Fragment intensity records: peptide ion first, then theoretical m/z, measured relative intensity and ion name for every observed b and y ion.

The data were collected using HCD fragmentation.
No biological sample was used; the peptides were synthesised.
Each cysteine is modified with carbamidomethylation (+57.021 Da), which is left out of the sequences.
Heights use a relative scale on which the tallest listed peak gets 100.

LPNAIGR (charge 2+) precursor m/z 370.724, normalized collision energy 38
175.119; 69.1 (y1)
211.144; 10.2 (b2)
232.140; 29.9 (y2)
314.182; 12.2 (y6^2)
345.224; 23.1 (y3)
416.262; 94.3 (y4)
530.305; 100.0 (y5)
627.357; 23.9 (y6)

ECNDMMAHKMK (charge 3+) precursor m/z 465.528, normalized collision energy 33
147.113; 59.5 (y1)
272.157; 15.9 (y4^2)
278.153; 46.3 (y2)
290.081; 12.3 (b2)
307.676; 18.0 (y5^2)
373.196; 42.0 (y6^2)
406.248; 50.5 (y3)
438.716; 54.2 (y7^2)
496.230; 59.0 (y8^2)
519.150; 6.4 (b4)
543.307; 71.6 (y4)
553.251; 85.2 (y9^2)
614.344; 100.0 (y5)
633.267; 18.1 (y10^2)
650.191; 4.9 (b5)
745.385; 83.0 (y6)
876.425; 32.0 (y7)
991.452; 12.1 (y8)

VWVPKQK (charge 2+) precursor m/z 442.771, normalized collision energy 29
147.113; 2.5 (y1)
250.663; 1.6 (y4^2)
275.171; 13.0 (y2)
286.155; 79.5 (b2)
300.197; 1.9 (y5^2)
385.223; 3.5 (b3)
393.237; 6.1 (y6^2)
403.266; 8.4 (y3)
500.319; 100.0 (y4)
599.388; 63.8 (y5)
738.430; 0.4 (b6)
785.467; 16.9 (y6)

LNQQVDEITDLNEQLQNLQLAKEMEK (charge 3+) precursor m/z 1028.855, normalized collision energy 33
147.113; 41.0 (y1)
228.134; 91.1 (b2)
276.155; 21.9 (y2)
356.193; 100.0 (b3)
407.196; 31.7 (y3)
484.251; 27.0 (b4)
536.238; 45.0 (y4)
583.320; 34.0 (b5)
664.333; 65.9 (y5)
735.371; 70.8 (y6)
848.455; 54.7 (y7)
965.009; 21.6 (y16^2)
976.513; 47.1 (y8)
1073.046; 36.8 (y18^2)
1089.597; 25.8 (y9)
1203.640; 50.5 (y10)
1251.623; 49.5 (y21^2)
1301.157; 23.8 (y22^2)
1331.699; 53.3 (y11)
1444.783; 39.3 (y12)

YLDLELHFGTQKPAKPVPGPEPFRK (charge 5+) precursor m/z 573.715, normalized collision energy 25
147.113; 0.6 (y1)
183.117; 0.5 (y4^3)
274.171; 10.1 (y4^2)
277.155; 38.6 (b2)
387.219; 11.5 (y6^2)
392.182; 8.2 (b3)
415.730; 0.5 (y7^2)
442.729; 2.1 (b7^2)
450.282; 0.9 (y3)
464.256; 30.0 (y8^2)
473.942; 6.8 (y13^3)
505.266; 0.7 (b4)
547.335; 29.9 (y4)
559.326; 3.5 (y15^3)
562.317; 5.2 (y10^2)
581.314; 2.1 (b15^3)
593.009; 0.9 (y16^3)
612.016; 4.6 (y17^3)
626.364; 0.7 (y11^2)
634.308; 2.3 (b5)
646.688; 1.9 (b17^3)
661.039; 10.6 (y18^3)
661.883; 0.9 (y12^2)
676.378; 100.0 (y5)
698.046; 3.6 (b19^3)
706.725; 8.7 (y19^3)
710.409; 17.8 (y13^2)
744.420; 6.6 (y20^3)
747.392; 0.9 (b6)
773.411; 5.1 (b21^3)
773.430; 5.1 (y6)
787.434; 7.1 (y21^3)
825.129; 1.6 (y22^3)
830.452; 3.0 (y7)
863.471; 1.5 (y23^3)
889.010; 1.3 (y16^2)
927.505; 4.5 (y8)

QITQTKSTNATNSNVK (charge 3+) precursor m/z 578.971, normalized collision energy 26
147.113; 5.2 (y1)
242.150; 8.8 (b2)
246.181; 1.3 (y2)
331.677; 5.1 (y6^2)
343.198; 2.2 (b3)
367.196; 1.6 (y7^2)
447.256; 2.6 (y4)
561.299; 30.1 (y5)
582.304; 6.0 (y11^2)
632.828; 30.6 (y12^2)
662.347; 28.7 (y6)
688.344; 12.0 (b13^2)
696.857; 13.3 (y13^2)
733.384; 12.7 (y7)
747.381; 100.0 (y14^2)
803.923; 9.8 (y15^2)
847.427; 9.6 (y8)
1035.506; 5.6 (y10)

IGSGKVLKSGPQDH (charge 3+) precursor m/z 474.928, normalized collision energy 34
156.077; 87.1 (y1)
171.113; 27.1 (b2)
248.611; 15.2 (y4^2)
258.145; 2.8 (b3)
271.104; 44.4 (y2)
277.122; 5.9 (y5^2)
320.638; 3.9 (y6^2)
384.685; 5.3 (y7^2)
399.162; 5.1 (y3)
435.774; 1.5 (b9^2)
441.227; 4.3 (y8^2)
443.261; 8.2 (b5)
464.285; 1.8 (b10^2)
490.762; 7.5 (y9^2)
496.215; 32.5 (y4)
542.330; 35.9 (b6)
553.237; 32.4 (y5)
554.809; 5.8 (y10^2)
583.320; 15.0 (y11^2)
626.836; 23.6 (y12^2)
634.354; 2.3 (b13^2)
640.269; 67.1 (y6)
655.347; 100.0 (y13^2)
768.363; 35.9 (y7)
881.448; 36.7 (y8)
980.516; 23.2 (y9)

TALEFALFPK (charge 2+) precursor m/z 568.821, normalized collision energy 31
147.113; 8.5 (y1)
173.092; 100.0 (b2)
244.166; 65.4 (y2)
286.176; 49.1 (b3)
361.715; 2.9 (y6^2)
391.234; 33.2 (y3)
415.219; 10.3 (b4)
482.779; 8.8 (y8^2)
504.318; 11.8 (y4)
562.287; 3.0 (b5)
575.355; 23.3 (y5)
633.324; 3.7 (b6)
722.424; 74.2 (y6)
746.408; 2.5 (b7)
851.466; 62.7 (y7)
964.550; 58.9 (y8)
1035.587; 6.7 (y9)

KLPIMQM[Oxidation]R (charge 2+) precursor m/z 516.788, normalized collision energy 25
175.119; 1.8 (y1)
242.186; 28.6 (b2)
322.154; 0.5 (y2)
339.239; 0.7 (b3)
396.199; 97.0 (y6^2)
450.213; 2.2 (y3)
452.323; 1.0 (b4)
452.741; 17.1 (y7^2)
581.253; 9.5 (y4)
694.337; 4.4 (y5)
791.390; 100.0 (y6)
904.474; 10.6 (y7)

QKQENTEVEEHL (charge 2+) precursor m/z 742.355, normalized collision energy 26
257.161; 22.9 (b2)
269.161; 57.3 (y2)
385.219; 18.1 (b3)
398.203; 20.3 (y3)
527.246; 50.8 (y4)
626.314; 37.8 (y5)
676.807; 36.6 (b11^2)
678.326; 24.3 (y11^2)
755.357; 19.1 (y6)
856.405; 19.8 (y7)
970.448; 18.0 (y8)
1099.490; 60.1 (y9)
1215.549; 19.7 (b10)
1227.549; 100.0 (y10)

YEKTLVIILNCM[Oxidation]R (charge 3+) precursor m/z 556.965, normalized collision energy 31
175.119; 7.5 (y1)
211.108; 2.1 (b3^2)
241.596; 0.8 (y3^2)
293.113; 5.0 (b2)
298.618; 3.2 (y4^2)
322.154; 3.7 (y2)
355.160; 10.6 (y5^2)
367.708; 3.8 (b6^2)
411.702; 4.0 (y6^2)
421.208; 4.4 (b3)
424.250; 5.6 (b7^2)
480.792; 2.4 (b8^2)
482.185; 19.9 (y3)
522.256; 4.3 (b4)
596.228; 100.0 (y4)
635.340; 13.6 (b5)
709.312; 92.2 (y5)
734.408; 62.1 (b6)
822.396; 32.2 (y6)
847.492; 78.8 (b7)
935.480; 5.4 (y7)
960.576; 19.7 (b8)

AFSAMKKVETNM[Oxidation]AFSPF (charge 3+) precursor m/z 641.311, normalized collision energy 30
166.086; 17.8 (y1)
219.113; 9.9 (b2)
263.139; 100.0 (y2)
306.145; 5.6 (b3)
350.171; 9.2 (y3)
377.182; 2.9 (b4)
508.222; 1.3 (b5)
604.311; 4.0 (b11^2)
636.317; 3.2 (b6)
677.828; 4.7 (b12^2)
713.347; 7.5 (b13^2)
773.376; 3.2 (y13^2)
786.881; 2.3 (b14^2)
830.397; 6.4 (b15^2)
863.481; 1.6 (b8)
992.523; 1.2 (b9)
1207.614; 0.9 (b11)
1354.649; 1.7 (b12)

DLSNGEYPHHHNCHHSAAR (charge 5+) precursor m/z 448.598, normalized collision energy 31
175.119; 36.6 (y1)
181.100; 10.6 (y5^3)
229.118; 23.0 (b2)
271.146; 46.5 (y5^2)
317.193; 17.6 (y3)
404.225; 78.0 (y4)
409.516; 10.7 (y10^3)
455.203; 58.8 (y11^3)
476.712; 19.7 (y8^2)
487.554; 94.1 (y12^3)
541.284; 49.0 (y5)
541.908; 36.1 (y13^3)
545.241; 72.0 (y9^2)
603.929; 51.4 (y15^3)
613.771; 100.0 (y10^2)
678.343; 10.2 (y6)
682.300; 36.4 (y11^2)
730.827; 58.6 (y12^2)
812.358; 7.2 (y13^2)
838.374; 10.5 (y7)
952.417; 18.9 (y8)
1089.475; 17.5 (y9)